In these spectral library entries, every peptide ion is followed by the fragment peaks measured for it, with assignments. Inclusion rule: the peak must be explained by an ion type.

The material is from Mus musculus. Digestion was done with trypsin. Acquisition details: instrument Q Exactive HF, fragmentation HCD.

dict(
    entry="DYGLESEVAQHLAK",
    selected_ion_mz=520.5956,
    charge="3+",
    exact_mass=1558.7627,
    mzs=[129.102,130.087,136.076,147.113,218.149,251.102,279.096,331.233,336.117,337.161,450.246,468.292,491.771,596.351,667.388,766.458,895.494,982.534],
    intensities=[156,105,407,176,77,999,92,38,89,39,34,86,34,48,155,104,33,96],
    assignment=["y1-H2O","y1-NH3","immonium Y","y1","y2","a2","b2","y3","b3","AQH internal","AQHL internal","y4","y9^2+","y5","y6","y7","y8","y9"]
)
Match probability: 99%

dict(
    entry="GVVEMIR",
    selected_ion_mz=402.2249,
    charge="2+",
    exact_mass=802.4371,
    mzs=[129.102,157.097,175.119,271.176,288.203,419.242,548.286,647.353],
    intensities=[999,182,961,141,109,378,405,510],
    assignment=["a2","b2","y1","y2-NH3","y2","y3","y4","y5"]
)
Match probability: 99%

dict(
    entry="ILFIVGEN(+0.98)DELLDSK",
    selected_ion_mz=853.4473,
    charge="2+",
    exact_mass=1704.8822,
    mzs=[120.081,129.103,130.087,147.113,157.097,185.165,187.072,199.181,201.123,213.160,215.139,216.134,227.176,229.119,233.165,234.145,243.135,261.160,286.140,349.172,360.105,360.228,374.244,459.333,462.256,473.188,473.312,487.327,575.340,704.383,819.409,934.439,1063.478,1102.496,1120.501,1219.574,1332.655],
    intensities=[488,186,53,86,34,88,39,559,61,96,35,37,999,39,493,225,30,426,35,177,64,99,819,97,181,68,116,94,93,98,145,198,58,39,378,203,62],
    assignment=["immonium F","y1-H2O","y1-NH3","y1","VG internal","IV-CO internal","GE internal","a2","LD-CO internal","IV internal","EL-CO internal","y2-H2O","b2","LD internal","LF-CO internal","y2","EL internal","LF internal","VGE internal","y3","EN(+0.98)D internal","FIV internal","b3","a4","y4","N(+0.98)DEL internal","LFIV internal","b4","y5","y6","y7","y8","y9","y10-H2O","y10","y11","y12"]
)
Match probability: 99%